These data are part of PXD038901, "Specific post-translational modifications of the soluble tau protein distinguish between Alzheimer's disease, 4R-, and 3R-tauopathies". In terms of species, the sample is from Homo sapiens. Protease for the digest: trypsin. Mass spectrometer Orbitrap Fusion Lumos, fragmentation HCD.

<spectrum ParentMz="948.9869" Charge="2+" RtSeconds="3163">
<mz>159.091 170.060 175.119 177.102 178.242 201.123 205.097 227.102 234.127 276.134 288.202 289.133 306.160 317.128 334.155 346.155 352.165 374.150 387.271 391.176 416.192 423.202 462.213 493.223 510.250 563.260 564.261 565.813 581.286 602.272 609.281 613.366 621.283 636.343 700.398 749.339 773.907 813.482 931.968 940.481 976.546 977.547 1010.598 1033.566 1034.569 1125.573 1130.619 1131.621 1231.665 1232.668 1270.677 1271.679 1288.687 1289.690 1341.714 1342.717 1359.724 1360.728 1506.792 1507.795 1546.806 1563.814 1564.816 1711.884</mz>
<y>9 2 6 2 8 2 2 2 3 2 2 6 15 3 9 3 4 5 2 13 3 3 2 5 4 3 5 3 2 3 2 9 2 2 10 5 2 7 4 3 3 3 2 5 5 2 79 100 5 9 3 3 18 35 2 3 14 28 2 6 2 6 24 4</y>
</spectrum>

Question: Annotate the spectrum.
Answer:
y1: 175.119
y2: 288.202
y3: 387.271
y5: 613.366
y6: 700.398
y7: 813.482
y8: 976.546
y9: 1033.566
y10: 1130.619
y10^2: 565.813
y11: 1231.665
y12: 1288.687
y13: 1359.724
y14: 1506.792
y15: 1563.814
b2: 334.155
b3: 391.176
b5: 609.281
y12-18: 1270.677
y13-18: 1341.714
b7-18: 749.339
a2: 306.160
a5: 581.286
internal FG-28: 177.102
internal LS: 201.123
internal FG: 205.097
internal PE: 227.102
internal GFA: 276.134
internal FGF: 352.165
internal FGFA: 423.202
immonium W: 159.091
y8 iso1: 977.547
y9 iso1: 1034.569
y10 iso1: 1131.621
y12-18 iso1: 1271.679
y13-18 iso1: 1342.717

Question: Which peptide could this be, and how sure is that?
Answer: WFGFAGTPGYLSPEVLR
How sure: almost certain, 99%
Close rivals: none found

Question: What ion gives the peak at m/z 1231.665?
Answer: At m/z 1231.665 the ion is y11, which denotes the last 11 residues (TPGYLSPEVLR), charge 1+.

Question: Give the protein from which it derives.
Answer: Calcium/calmodulin-dependent protein kinase type II subunit beta (CAMK2B, Q13554), residues 171 to 187; the same sequence is also encoded elsewhere (other genes: 3).

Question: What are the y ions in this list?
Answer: y1, y2, y3, y5, y6, y7, y8, y9, y10, y11, y12, y13, y14 and y15.